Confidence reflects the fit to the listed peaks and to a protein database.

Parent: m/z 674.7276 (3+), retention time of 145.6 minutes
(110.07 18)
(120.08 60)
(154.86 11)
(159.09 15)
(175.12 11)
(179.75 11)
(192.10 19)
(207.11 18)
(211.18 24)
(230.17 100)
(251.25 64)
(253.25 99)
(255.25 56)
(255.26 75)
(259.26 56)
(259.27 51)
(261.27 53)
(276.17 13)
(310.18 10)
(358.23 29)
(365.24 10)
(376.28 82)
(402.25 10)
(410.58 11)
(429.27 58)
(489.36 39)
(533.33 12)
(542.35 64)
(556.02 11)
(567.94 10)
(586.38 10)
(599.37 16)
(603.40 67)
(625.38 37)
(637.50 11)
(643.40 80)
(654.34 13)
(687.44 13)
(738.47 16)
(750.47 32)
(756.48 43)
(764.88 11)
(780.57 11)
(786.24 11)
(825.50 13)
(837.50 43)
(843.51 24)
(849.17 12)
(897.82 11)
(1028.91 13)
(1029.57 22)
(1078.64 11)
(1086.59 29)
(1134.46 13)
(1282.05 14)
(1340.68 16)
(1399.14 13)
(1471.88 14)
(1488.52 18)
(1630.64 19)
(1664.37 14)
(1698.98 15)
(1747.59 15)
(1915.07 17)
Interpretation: (tmt)-QAITLSEGGVSFNLK(tmt)
Assignment confidence: very strong, 99%
Modifications: a TMT 6/10/11-plex tag on the N-terminus and a TMT 6/10/11-plex tag on K15
Precursor mass error: +2.3 ppm
Matched intensity: 46%
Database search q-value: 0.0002
Species: Mytilus galloprovincialis
Observed mass: 2021.161 Da
Labelled peaks:
ion	m/z
immonium F	120.08
cleaved tag	230.17
b1	358.23
y1	376.28
b2	429.27
y2	489.36
b3	542.35
y3	603.40
b4-18	625.38
b4	643.40
b5-18	738.47
y4	750.47
b5	756.48
b6-18	825.50
y5	837.50
b6	843.51
b8	1029.57
b9	1086.59

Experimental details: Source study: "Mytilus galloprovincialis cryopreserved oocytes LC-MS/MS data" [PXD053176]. The sample was prepared from Mytilus galloprovincialis. Experimental condition: material: oocytes; multiplexed conditions: seawater control, DMSO 1.5 M, ethylene glycol 1.5 M, each cryoprotectant with flash freezing or monitored slow freezing; fraction: 6. Digestion of the proteins employed trypsin. MS instrument: LTQ Orbitrap Elite.